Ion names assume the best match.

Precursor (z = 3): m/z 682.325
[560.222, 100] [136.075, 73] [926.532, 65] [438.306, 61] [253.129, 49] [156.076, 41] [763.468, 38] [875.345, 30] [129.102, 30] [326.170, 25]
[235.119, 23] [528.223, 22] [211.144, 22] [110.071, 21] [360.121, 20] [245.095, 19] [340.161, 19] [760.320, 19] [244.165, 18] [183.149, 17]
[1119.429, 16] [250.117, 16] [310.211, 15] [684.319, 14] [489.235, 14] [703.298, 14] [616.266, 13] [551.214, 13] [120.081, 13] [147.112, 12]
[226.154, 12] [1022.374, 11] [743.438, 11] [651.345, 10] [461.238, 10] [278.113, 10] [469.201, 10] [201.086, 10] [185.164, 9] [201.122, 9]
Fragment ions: immonium H at 110.071, immonium F at 120.081, immonium Y at 136.075, y1 at 156.076, b4-NH3++ at 211.144, b2 at 226.154, y2-H2O at 235.119, PM[+15.9949] internal at 245.095, y2 at 253.129, PLV internal at 310.211, PLD internal at 326.170, y3 at 340.161, PM[+15.9949]D internal at 360.121, b4 at 438.306, y4 at 469.201, PLDY internal at 489.235, y10-CH4SO++ at 528.223, y10-H2O++ at 551.214, y10++ at 560.222, y5 at 616.266, y6 at 703.298, y7 at 760.320, b7 at 763.468, y8 at 875.345, b8 at 926.532, y9 at 1022.374, y10 at 1119.429
Candidate: KPLVPLDYPM[+15.9949]DGSFESPH
Probability correct: 99%
Lower-ranked matches: none found
PTMs: oxidation on M10; Molecular formula: C93H137N21O29S; Theoretical neutral mass: 2043.9612 Da; Bond coverage: 13 of 17; Taxon: Homo sapiens; Neutral mass: 2043.953 Da; Order taken from the database: K1-P2, L3-V4, P5-D7

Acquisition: Species: Homo sapiens. The sample: extract: multidrug inhibitor bead kinase enrichment; method: 2 m monolithic silica-C18 column, Q Exactive. The experiment used HCD for fragmentation.